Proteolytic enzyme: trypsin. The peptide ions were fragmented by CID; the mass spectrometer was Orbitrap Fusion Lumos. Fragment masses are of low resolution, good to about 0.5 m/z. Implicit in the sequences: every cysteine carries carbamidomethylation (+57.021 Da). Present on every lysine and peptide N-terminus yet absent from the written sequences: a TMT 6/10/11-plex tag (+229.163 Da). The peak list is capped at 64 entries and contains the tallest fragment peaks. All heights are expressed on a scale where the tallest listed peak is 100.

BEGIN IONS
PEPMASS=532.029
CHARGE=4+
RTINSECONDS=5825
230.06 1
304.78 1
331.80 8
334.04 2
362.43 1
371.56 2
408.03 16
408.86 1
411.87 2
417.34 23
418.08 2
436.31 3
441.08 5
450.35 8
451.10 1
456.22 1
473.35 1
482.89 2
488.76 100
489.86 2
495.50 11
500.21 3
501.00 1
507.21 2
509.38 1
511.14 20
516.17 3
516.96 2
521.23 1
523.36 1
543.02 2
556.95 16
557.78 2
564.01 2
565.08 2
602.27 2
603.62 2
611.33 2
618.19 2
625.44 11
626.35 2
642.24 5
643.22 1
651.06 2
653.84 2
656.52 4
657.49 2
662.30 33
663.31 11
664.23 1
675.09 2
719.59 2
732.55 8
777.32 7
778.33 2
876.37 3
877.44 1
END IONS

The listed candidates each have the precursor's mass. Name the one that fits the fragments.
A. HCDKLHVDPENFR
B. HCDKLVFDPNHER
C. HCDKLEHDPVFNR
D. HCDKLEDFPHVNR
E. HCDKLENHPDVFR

A = HCDKLHVDPENFR. Looking at matched b and y ions, we get 23 for A, 10 for B, 10 for C, 9 for D and 10 for E.

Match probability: 99%
Matched peaks:
| m/z | ion |
|---|---|
| 331.80 | y5^2 |
| 417.34 | b6^3 |
| 436.31 | y3 |
| 450.35 | b7^3 |
| 488.76 | b8^3 |
| 495.50 | y10^3 |
| 500.21 | b4^2 |
| 556.95 | b5^2 |
| 625.44 | b6^2 |
| 642.24 | b3 |
| 643.22 | b3 isotope |
| 662.30 | y5 |
| 663.31 | y5 isotope |
| 732.55 | b8^2 |
| 777.32 | y6 |
| 778.33 | y6 isotope |
| 876.37 | y7 |
| 877.44 | y7 isotope |